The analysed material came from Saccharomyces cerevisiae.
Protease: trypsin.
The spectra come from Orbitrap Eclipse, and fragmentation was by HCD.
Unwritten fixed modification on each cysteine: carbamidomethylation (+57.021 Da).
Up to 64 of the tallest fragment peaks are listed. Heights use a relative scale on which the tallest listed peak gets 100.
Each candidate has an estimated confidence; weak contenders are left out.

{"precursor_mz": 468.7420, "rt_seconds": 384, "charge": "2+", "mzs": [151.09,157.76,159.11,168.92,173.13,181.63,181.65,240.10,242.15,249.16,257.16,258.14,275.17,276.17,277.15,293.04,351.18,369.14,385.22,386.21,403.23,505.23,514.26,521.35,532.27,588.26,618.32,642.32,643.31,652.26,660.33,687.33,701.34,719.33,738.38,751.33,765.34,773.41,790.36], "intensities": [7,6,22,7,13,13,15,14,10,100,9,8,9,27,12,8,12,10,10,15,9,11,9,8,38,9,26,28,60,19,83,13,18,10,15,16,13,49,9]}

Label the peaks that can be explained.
{"275.17": "y2", "403.23": "y3", "532.27": "y4", "660.33": "y5", "773.41": "y6", "277.15": "b2", "790.36": "b6", "257.16": "y2-H2O", "258.14": "y2-NH3", "385.22": "y3-H2O", "386.21": "y3-NH3", "514.26": "y4-H2O", "642.32": "y5-H2O", "643.31": "y5-NH3", "249.16": "a2", "242.15": "int LQ"}

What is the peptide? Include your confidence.
1) YLQEQQK (confidence 99%)